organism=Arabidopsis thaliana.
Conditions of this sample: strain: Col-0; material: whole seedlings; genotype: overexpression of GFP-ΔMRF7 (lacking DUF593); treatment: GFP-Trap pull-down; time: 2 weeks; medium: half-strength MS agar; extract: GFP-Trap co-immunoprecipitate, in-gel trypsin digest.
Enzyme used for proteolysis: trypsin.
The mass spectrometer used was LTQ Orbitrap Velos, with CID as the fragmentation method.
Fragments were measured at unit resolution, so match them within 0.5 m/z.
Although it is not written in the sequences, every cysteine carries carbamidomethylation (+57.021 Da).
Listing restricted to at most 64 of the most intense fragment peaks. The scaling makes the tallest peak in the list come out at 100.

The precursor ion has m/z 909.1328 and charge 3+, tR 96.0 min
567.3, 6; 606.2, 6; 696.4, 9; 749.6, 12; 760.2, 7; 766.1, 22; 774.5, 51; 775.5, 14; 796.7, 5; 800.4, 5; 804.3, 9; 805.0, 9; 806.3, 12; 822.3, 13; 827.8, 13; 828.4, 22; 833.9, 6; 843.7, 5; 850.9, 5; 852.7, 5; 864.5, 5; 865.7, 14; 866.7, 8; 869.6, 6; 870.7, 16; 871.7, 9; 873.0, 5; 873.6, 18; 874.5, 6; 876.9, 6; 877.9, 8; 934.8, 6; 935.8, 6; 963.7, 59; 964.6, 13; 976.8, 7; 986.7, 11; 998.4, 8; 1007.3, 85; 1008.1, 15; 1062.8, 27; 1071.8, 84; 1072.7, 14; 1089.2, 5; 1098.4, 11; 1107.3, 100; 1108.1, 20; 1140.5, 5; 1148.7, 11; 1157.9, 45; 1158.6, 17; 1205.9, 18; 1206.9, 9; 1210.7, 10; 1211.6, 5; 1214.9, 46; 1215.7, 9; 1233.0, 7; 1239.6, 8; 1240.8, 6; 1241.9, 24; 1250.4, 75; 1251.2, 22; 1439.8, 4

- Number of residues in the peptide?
  Length: 27 residues.

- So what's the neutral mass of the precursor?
  Multiplying (m/z − 1.00728) by 3 gives a neutral mass of 2724.377 Da.

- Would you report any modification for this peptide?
  Negative.

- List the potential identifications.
  ILANTAESGEELTADSHLVPATMVGAK
Match probability: 99%

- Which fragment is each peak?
  567.3 b6-NH3
696.4 b7-NH3
749.6 y15++ or b15-H2O++
774.5 y8
775.5 y8 isotope
800.4 b8
806.3 y16++
833.9 y25+++
870.7 y17++ or b17++
873.6 y9
874.5 y9 isotope
963.7 y19++
976.8 b19++
986.7 y10
1007.3 y20++
1071.8 y21++
1107.3 y22++
1148.7 y23-H2O++
1157.9 y23++
1210.7 y12
1214.9 y24++
1250.4 y25++